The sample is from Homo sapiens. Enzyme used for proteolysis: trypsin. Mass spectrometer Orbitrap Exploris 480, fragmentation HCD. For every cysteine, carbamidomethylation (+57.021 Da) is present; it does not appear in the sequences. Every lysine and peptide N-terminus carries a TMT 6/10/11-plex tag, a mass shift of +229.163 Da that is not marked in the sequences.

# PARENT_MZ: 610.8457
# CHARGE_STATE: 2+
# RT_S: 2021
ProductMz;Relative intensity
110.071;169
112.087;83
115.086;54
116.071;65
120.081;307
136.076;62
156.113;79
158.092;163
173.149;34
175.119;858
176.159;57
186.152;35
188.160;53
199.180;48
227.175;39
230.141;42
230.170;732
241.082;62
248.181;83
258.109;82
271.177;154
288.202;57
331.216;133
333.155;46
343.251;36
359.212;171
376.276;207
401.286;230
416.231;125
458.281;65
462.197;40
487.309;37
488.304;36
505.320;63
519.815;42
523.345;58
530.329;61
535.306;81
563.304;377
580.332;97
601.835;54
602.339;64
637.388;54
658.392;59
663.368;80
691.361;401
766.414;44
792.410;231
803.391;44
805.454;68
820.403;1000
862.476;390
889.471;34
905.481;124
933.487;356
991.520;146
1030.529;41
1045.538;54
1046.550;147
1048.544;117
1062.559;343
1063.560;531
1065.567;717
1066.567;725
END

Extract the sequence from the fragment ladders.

For precursor m/z 610.8457 and charge 2+: neutral mass 1219.677 Da.

Beginning at water plus a proton (19.018), read the y ions from the C-terminus:
y1 175.119: +156.101 = R
y2 288.202: +113.083 = L/I
y3 401.286: +113.084 = L/I
y4 530.329: +129.043 = E
y5 658.392: +128.063 = Q
y6 805.454: +147.062 = F
y7 862.476: +57.022 = G
Last y -> MH+ (whole peptide): 358.21 = E with the terminal +229.16

Start at 1.007 (a proton) and follow the b series from the N-terminus:
b1 359.212: +358.205 = E with the terminal +229.16
b2 416.231: +57.019 = G
b3 563.304: +147.073 = F
b4 691.361: +128.057 = Q
b5 820.403: +129.042 = E
b6 933.487: +113.084 = L/I
Step from the final b ion to the whole peptide (MH+ - H2O): 269.19 = a mass that would fit L/I + R

The matched sequence, EGFQELLR, has a theoretical mass of 1219.676 Da. Caveat: nothing in these steps tells L from I.

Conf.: 99%
Fragment matches: 112.087 = Imm-R-NH3; 120.081 = Imm-F; 158.092 = y1-NH3; 175.119 = y1; 199.180 = LL-CO internal; 227.175 = LL internal; 230.170 = tag ion; 258.109 = QE internal; 271.177 = y2-NH3; 288.202 = y2; 331.216 = a1; 333.155 = GFQ internal; 359.212 = b1; 401.286 = y3; 416.231 = b2; 462.197 = GFQE internal; 530.329 = y4; 535.306 = a3; 563.304 = b3; 601.835 = precursor-H2O++; 602.339 = precursor-H2O++ 13C; 658.392 = y5; 663.368 = a4; 691.361 = b4; 792.410 = a5; 805.454 = y6; 820.403 = b5; 862.476 = y7; 933.487 = b6